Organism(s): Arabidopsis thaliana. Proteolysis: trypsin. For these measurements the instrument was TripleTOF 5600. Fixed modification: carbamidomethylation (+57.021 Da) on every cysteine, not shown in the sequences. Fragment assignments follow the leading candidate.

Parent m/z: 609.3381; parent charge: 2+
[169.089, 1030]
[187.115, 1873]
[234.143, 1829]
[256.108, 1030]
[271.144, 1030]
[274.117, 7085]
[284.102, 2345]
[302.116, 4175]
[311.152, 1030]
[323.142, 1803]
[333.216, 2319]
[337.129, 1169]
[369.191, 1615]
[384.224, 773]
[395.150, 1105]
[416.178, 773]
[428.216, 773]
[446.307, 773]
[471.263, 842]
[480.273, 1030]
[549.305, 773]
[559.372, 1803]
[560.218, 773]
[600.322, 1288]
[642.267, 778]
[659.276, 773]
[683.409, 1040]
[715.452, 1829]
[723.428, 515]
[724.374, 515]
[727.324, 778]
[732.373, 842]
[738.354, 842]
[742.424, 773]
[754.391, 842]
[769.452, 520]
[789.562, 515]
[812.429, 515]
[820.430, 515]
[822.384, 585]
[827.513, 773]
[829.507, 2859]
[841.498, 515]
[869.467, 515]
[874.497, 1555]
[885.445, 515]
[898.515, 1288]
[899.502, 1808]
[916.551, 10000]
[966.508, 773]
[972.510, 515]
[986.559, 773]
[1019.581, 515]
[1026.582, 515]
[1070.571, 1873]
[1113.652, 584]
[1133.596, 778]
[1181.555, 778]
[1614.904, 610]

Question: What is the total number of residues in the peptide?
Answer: Peptide length = 11 residues.

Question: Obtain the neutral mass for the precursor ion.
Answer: Neutral mass = 2 × (m/z − 1.00728) = 1216.662 Da.

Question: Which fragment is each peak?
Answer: 234.143 y2+, 333.216 y3+, 559.372 y5+, 829.507 y8+, 916.551 y9+, 302.116 b2+, 560.218 b5+, 659.276 b6+, 885.445 b8+, 899.502 y9-NH3+, 284.102 b2-H2O+, 966.508 b9-H2O+, 274.117 a2+, 600.322 precursor-H2O++, 384.224 internal-NGVL

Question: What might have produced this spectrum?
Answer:
1. DWSNGVLLVSK | 99%

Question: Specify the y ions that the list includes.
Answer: y2, y3, y5, y8 and y9.